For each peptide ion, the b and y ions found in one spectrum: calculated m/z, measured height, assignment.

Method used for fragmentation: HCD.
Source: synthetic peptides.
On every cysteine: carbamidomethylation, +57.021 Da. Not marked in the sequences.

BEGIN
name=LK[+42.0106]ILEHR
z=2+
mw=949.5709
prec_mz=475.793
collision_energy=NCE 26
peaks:
[175.119,10] [y1]
[284.197,56] [b2]
[312.178,18] [y2]
[334.198,2] [y5(2+)]
[397.281,15] [b3]
[419.251,31] [y6(2+)]
[441.220,15] [y3]
[510.365,2] [b4]
[554.305,40] [y4]
[639.408,1] [b5]
[667.389,100] [y5]
[776.466,2] [b6]
[837.494,10] [y6]
END

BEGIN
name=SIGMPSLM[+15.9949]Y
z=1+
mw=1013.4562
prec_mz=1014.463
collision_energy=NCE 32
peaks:
[201.123,7] [b2]
[258.145,41] [b3]
[329.117,37] [y2]
[389.185,5] [b4]
[442.201,16] [y3]
[486.238,4] [b5]
[529.233,4] [y4]
[573.270,2] [b6]
[626.285,100] [y5]
[686.354,2] [b7]
[757.326,3] [y6]
END

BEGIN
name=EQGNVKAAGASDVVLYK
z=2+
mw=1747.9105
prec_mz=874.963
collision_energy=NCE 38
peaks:
[147.113,63] [y1]
[258.108,24] [b2]
[310.176,100] [y2]
[315.130,4] [b3]
[423.260,49] [y3]
[429.173,16] [b4]
[522.329,25] [y4]
[528.241,19] [b5]
[564.768,31] [b12(2+)]
[611.346,3] [y12(2+)]
[614.302,9] [b13(2+)]
[621.397,11] [y5]
[656.336,5] [b6]
[727.373,16] [b7]
[736.424,4] [y6]
[798.410,12] [b8]
[823.456,3] [y7]
[894.493,3] [y8]
[951.515,12] [y9]
[1022.552,18] [y10]
[1093.589,18] [y11]
[1128.528,55] [b12]
[1221.684,14] [y12]
[1227.596,14] [b13]
END